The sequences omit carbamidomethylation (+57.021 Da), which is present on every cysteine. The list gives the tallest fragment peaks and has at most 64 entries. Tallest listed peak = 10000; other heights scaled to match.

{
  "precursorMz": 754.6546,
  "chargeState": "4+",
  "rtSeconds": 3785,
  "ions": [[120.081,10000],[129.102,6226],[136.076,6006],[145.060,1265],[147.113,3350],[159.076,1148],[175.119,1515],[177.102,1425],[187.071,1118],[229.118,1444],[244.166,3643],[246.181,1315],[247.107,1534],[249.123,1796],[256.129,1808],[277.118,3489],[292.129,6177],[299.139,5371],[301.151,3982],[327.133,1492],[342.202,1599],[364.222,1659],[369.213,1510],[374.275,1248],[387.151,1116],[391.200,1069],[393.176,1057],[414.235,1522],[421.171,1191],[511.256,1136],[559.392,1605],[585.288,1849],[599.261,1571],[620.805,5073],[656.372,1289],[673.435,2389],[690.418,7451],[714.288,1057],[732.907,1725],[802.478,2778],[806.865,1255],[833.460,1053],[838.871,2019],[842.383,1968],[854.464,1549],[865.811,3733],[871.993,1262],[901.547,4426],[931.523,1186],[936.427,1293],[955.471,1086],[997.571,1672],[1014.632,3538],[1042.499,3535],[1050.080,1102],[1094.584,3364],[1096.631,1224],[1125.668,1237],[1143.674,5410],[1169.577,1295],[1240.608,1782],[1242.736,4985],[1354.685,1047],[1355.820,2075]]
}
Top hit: SGFEPASLKEEVGEEAIVELVENGKKVK (0.99)
Calculated mass: 3014.5812 Da | Intensity explained: 45% | Source protein: Myosin-9 (MYH9, P35579) | Protein positions: 39-66 | Observed mass: 3014.589 Da | Residues the ladder does not order: S1-G2, A6-A16, G24-K25
Marked peaks:
- Imm-F, 120.081
- y1-H2O, 129.102
- b2, 145.060
- y1, 147.113
- y2, 246.181
- int. PAS, 256.129
- b3, 292.129
- int. IVE, 342.202
- int. PASL, 369.213
- y3, 374.275
- int. GEEA, 387.151
- a4, 393.176
- b4, 421.171
- y5, 559.392
- y6, 673.435
- y7, 802.478
- y23+++, 833.460
- y24+++, 865.811
- y8, 901.547
- y9, 1014.632
- y10-H2O, 1125.668
- y10, 1143.674
- y11, 1242.736
- y12, 1355.820

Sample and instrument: This sample is of Homo sapiens origin. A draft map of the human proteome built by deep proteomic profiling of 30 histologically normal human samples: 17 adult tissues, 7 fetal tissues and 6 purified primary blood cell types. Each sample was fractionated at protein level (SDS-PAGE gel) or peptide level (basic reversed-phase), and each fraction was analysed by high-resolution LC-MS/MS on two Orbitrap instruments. For digestion, trypsin was used. The fragmentation method was HCD.